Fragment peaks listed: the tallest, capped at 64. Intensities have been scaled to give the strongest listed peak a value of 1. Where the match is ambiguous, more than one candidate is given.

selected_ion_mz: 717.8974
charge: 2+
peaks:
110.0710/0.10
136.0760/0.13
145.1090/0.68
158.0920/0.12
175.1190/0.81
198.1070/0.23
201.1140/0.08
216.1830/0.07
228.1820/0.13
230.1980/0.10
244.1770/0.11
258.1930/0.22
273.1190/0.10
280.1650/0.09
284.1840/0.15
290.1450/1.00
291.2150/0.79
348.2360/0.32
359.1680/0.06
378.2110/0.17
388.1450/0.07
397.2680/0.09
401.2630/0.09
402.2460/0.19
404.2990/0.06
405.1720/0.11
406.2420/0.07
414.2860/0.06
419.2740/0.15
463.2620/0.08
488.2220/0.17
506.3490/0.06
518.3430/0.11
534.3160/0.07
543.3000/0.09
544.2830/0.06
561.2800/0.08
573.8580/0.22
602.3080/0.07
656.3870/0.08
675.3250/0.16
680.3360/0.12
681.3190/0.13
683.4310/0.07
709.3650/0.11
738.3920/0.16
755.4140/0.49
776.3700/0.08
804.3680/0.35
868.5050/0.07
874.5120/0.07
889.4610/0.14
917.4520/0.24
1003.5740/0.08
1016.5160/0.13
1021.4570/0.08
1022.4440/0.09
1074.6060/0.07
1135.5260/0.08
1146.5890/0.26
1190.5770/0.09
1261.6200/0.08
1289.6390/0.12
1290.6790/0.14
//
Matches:
  [Acetyl]-MDK[iTRAQ4plex]NELVQK[iTRAQ4plex] - almost certain, 99%
Mods: acetylation on the N-terminus, an iTRAQ 4-plex tag on K3 and an iTRAQ 4-plex tag on K9
Calculated monoisotopic mass: 1433.7792 Da
Mass error: +0.7 ppm
Intensity explained: 32%
Bond coverage: 7 of 8
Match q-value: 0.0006
Fragment assignments: y1+ 291.2150, y2+ 419.2740, y3+ 518.3430, y6+ 874.5120, y7++ 573.8580, b3+ 561.2800, b4+ 675.3250, b5+ 804.3680, b6+ 917.4520, b7+ 1016.5160, y2-H2O+ 401.2630, y2-NH3+ 402.2460, a5+ 776.3700, a6+ 889.4610, tag ion 145.1090

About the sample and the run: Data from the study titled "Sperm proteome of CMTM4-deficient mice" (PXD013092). Taxonomy: Mus musculus. Conditions of this sample: material: sperm; itraq mix: Cmtm4 knockout and wild type. Protein cleavage by trypsin. Data were collected on Q Exactive.